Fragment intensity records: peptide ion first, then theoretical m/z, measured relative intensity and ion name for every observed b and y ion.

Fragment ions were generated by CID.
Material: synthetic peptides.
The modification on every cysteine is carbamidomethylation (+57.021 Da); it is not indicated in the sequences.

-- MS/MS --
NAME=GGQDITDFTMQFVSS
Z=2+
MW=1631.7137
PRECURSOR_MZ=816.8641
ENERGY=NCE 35
m/z;Relative intensity;Annotation
243.109;1;b3
292.150;2;y3
358.136;5;b4
439.219;15;y4
471.220;43;b5
567.277;18;y5
572.267;15;b6
687.294;21;b7
698.318;20;y6
799.365;100;y7
834.363;30;b8
935.411;22;b9
946.434;16;y8
1061.461;17;y9
1066.451;23;b10
1162.509;57;y10
1194.510;39;b11
1275.593;2;y11
1341.578;24;b12
1390.620;3;y12
1440.646;32;b13
1518.678;1;y13

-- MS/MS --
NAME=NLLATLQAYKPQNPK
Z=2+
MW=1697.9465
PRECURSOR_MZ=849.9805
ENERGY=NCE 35
m/z;Relative intensity;Annotation
244.166;3;y2
341.218;20;b3
358.208;6;y3
412.255;6;b4
437.743;2;y7^2
473.261;1;y8^2
486.267;2;y4
513.303;6;b5
537.291;8;y9^2
583.320;100;y5
593.833;8;y10^2
607.351;3;b11^2
626.387;10;b6
671.380;8;b12^2
679.875;29;y12^2
711.415;39;y6
728.401;8;b13^2
736.417;43;y13^2
754.446;7;b7
776.928;7;b14^2
792.959;5;y14^2
825.483;23;b8
874.478;46;y7
945.515;54;y8
988.546;52;b9
1073.574;45;y9
1116.641;12;b10
1186.658;19;y10
1213.694;3;b11
1287.706;20;y11
1341.753;7;b12
1358.743;23;y12
1455.795;25;b13
1471.827;4;y13

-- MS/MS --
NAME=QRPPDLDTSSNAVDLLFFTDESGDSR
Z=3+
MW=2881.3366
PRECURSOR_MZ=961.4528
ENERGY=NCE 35
m/z;Relative intensity;Annotation
285.167;1;b2
325.641;1;y6^2
354.195;1;b6^2
377.178;4;y3
382.220;1;b3
383.154;1;y7^2
434.199;8;y4
462.233;1;b8^2
479.272;1;b4
505.749;1;b9^2
507.212;1;y9^2
521.231;14;y5
549.265;1;b10^2
580.746;2;y10^2
594.299;3;b5
606.286;1;b11^2
637.288;1;y11^2
641.805;10;b12^2
650.274;15;y6
691.339;16;b13^2
693.830;2;y12^2
707.383;2;b6
748.852;12;b14^2
751.344;1;y13^2
765.301;41;y7
800.878;3;y14^2
805.394;48;b15^2
822.410;5;b7
836.397;1;y15^2
861.936;100;b16^2
866.349;56;y8
893.418;2;y16^2
923.458;3;b8
935.471;80;b17^2
936.934;19;y17^2
980.450;1;y18^2
1009.005;46;b18^2
1010.490;15;b9
1013.417;78;y9
1030.974;1;y19^2
1059.529;33;b19^2
1088.487;1;y20^2
1097.522;3;b10
1117.042;19;b20^2
1145.030;4;y21^2
1160.485;86;y10
1181.563;25;b21^2
1202.543;3;y22^2
1211.565;3;b11
1225.079;26;b22^2
1253.590;9;b23^2
1273.570;20;y11
1282.602;3;b12
1299.596;3;y24^2
1311.104;21;b24^2
1354.620;4;b25^2
1377.646;1;y25^2
1381.671;4;b13
1386.654;6;y12
1496.698;2;b14
1501.681;8;y13
1600.749;3;y14
1609.782;2;b15
1671.786;1;y15
1722.866;2;b16
1869.934;1;b17
1872.861;1;y17
1959.893;1;y18

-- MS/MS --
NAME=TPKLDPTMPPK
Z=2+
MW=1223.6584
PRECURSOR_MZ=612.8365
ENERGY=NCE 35
m/z;Relative intensity;Annotation
199.108;2;b2
244.166;8;y2
278.160;1;b5^2
287.157;1;y5^2
327.203;4;b3
341.218;41;y3
377.211;1;b7^2
393.197;1;y7^2
440.287;7;b4
442.731;3;b8^2
449.739;1;y8^2
472.259;4;y4
513.786;100;y9^2
555.314;41;b5
562.313;18;y10^2
573.307;7;y5
652.366;4;b6
670.359;49;y6
753.414;3;b7
785.386;18;y7
884.455;35;b8
898.470;19;y8
981.507;3;b9
1026.565;6;y9
1078.560;4;b10
1123.618;1;y10

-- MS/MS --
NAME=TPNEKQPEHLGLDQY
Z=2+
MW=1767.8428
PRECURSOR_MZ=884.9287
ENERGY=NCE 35
m/z;Relative intensity;Annotation
310.140;5;y2
313.151;1;b3
398.203;1;b7^2
423.211;1;y7^2
425.167;4;y3
442.193;11;b4
462.725;1;b8^2
531.254;1;b9^2
536.259;3;y9^2
538.251;1;y4
570.288;14;b5
587.796;4;b10^2
595.272;6;y5
600.288;1;y10^2
616.307;3;b11^2
664.336;8;y11^2
672.849;9;b12^2
698.347;32;b6
708.356;19;y6
728.857;12;y12^2
730.362;37;b13^2
785.878;38;y13^2
794.392;36;b14^2
795.400;18;b7
834.405;15;y14^2
845.415;26;y7
924.442;10;b8
974.458;3;y8
1061.501;20;b9
1071.510;100;y9
1174.585;33;b10
1199.569;6;y10
1231.607;5;b11
1327.664;15;y11
1344.691;8;b12
1456.707;9;y12
1459.718;19;b13
1570.750;3;y13
1587.776;1;b14

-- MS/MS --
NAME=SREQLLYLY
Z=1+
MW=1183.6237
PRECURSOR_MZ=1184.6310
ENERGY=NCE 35
m/z;Relative intensity;Annotation
373.183;9;b3
458.229;2;y3
501.242;16;b4
571.313;2;y4
614.326;16;b5
684.397;1;y5
727.410;28;b6
812.455;2;y6
890.473;72;b7
941.498;3;y7
1003.557;100;b8
1097.599;6;y8

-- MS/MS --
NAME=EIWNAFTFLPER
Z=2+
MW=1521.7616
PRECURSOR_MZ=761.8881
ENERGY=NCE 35
m/z;Relative intensity;Annotation
243.134;2;b2
304.162;1;y2
401.214;100;y3
429.213;2;b3
455.245;1;y7^2
514.298;58;y4
543.256;2;b4
547.785;1;y9^2
614.293;19;b5
640.825;23;y10^2
661.367;25;y5
697.367;1;y11^2
762.414;1;y6
862.409;7;b7
909.483;48;y7
980.520;13;y8
1009.478;20;b8
1094.563;12;y9
1122.562;54;b9
1219.615;1;b10
1280.642;7;y10
1348.657;2;b11
1393.726;1;y11

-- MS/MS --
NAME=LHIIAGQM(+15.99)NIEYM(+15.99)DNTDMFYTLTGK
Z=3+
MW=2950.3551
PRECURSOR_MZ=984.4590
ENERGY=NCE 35
m/z;Relative intensity;Annotation
305.182;53;y3
364.234;8;b3
415.226;5;y7^2
418.266;24;y4
477.318;42;b4
497.761;13;b9^2
519.314;70;y5
538.260;23;y9^2
548.355;34;b5
618.824;3;b11^2
682.377;35;y6
700.356;41;b12^2
703.319;6;y12^2
733.436;6;b7
773.873;42;b13^2
776.837;22;y13^2
831.387;44;b14^2
880.471;25;b8
888.408;55;b15^2
922.890;40;y15^2
960.486;25;y8
994.514;14;b9
1075.513;11;y9
1107.598;51;b10
1135.500;11;b19^2
1176.561;9;y10
1202.511;4;y20^2
1217.032;50;b20^2
1236.641;41;b11
1238.029;100;y21^2
1267.555;34;b21^2
1290.604;21;y11
1294.571;5;y22^2
1324.098;59;b22^2
1374.621;71;b23^2
1399.704;28;b12
1403.132;43;b24^2
1405.630;15;y12
1419.643;6;y24^2

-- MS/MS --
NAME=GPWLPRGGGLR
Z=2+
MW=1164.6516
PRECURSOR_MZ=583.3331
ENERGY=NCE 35
m/z;Relative intensity;Annotation
175.119;19;y1
230.137;1;y5^2
288.203;1;y2
341.161;100;b3
345.224;2;y3
354.203;3;b6^2
356.714;17;y7^2
402.246;9;y4
411.224;15;b8^2
413.256;25;y8^2
454.245;24;b4
459.267;36;y5
496.277;2;b10^2
506.296;18;y9^2
551.298;11;b5
615.369;3;y6
707.399;19;b6
712.421;26;y7
764.420;6;b7
821.442;5;b8
825.505;11;y8
878.463;3;b9
991.547;67;b10
1011.585;1;y9

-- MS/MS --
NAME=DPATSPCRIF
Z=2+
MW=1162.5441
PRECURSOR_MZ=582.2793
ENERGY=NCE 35
m/z;Relative intensity;Annotation
166.086;1;y1
213.087;6;b2
279.170;4;y2
284.124;20;b3
346.681;3;y5^2
385.172;36;b4
390.197;3;y6^2
435.271;7;y3
440.721;1;y7^2
443.198;21;b8^2
472.204;17;b5
499.740;62;b9^2
524.766;10;y9^2
569.257;1;b6
595.302;3;y4
692.355;100;y5
729.287;4;b7
779.387;90;y6
880.435;41;y7
885.388;11;b8
951.472;8;y8
998.472;15;b9

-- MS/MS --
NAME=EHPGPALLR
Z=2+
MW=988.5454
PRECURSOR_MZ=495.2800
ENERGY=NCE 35
m/z;Relative intensity;Annotation
175.119;1;y1
211.095;1;b4^2
236.666;1;y4^2
267.109;27;b2
285.192;1;y5^2
288.203;1;y2
295.140;1;b6^2
313.703;1;y6^2
351.682;1;b7^2
362.229;8;y7^2
364.162;1;b3
401.287;2;y3
421.183;1;b4
430.759;4;y8^2
472.324;6;y4
518.236;1;b5
569.377;4;y5
589.273;1;b6
626.398;3;y6
702.357;1;b7
723.451;100;y7
815.441;1;b8
860.510;1;y8

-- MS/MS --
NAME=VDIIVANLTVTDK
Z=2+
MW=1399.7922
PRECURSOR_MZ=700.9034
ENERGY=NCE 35
m/z;Relative intensity;Annotation
215.103;6;b2
262.140;11;y2
328.187;23;b3
363.187;33;y3
431.237;2;y8^2
441.271;40;b4
462.256;48;y4
537.314;13;y10^2
540.339;55;b5
563.304;58;y5
593.856;26;y11^2
611.376;31;b6
651.369;20;y12^2
676.388;45;y6
725.419;8;b7
790.430;39;y7
838.503;40;b8
861.468;100;y8
939.551;26;b9
960.536;79;y9
1038.619;12;b10
1073.620;27;y10
1139.667;7;b11
1254.694;19;b12